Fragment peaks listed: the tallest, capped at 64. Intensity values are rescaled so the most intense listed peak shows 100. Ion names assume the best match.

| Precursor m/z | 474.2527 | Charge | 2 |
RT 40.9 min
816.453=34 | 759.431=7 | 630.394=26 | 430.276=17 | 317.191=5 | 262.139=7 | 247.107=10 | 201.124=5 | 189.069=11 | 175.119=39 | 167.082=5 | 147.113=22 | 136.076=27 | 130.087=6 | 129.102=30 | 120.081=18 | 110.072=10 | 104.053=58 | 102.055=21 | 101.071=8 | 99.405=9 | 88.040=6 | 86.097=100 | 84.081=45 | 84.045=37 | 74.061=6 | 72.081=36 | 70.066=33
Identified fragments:
175.119,y1
317.191,y3
430.276,y4
630.394,y6
759.431,y7
816.453,y8
189.069,b2
201.124,internal SL
84.045,E-H2O immonium
86.097,L/I immonium
102.055,E immonium
104.053,M immonium
Candidate peptides:
- MGESLLAAR (99%)
Monoisotopic mass: 946.4906 Da; Error: +0.3 ppm; Matched intensity: 56%; Observed mass: 946.491 Da

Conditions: This sample is of Xenopus laevis origin. Proteins were digested with trypsin. Which instrument? Q Exactive Plus.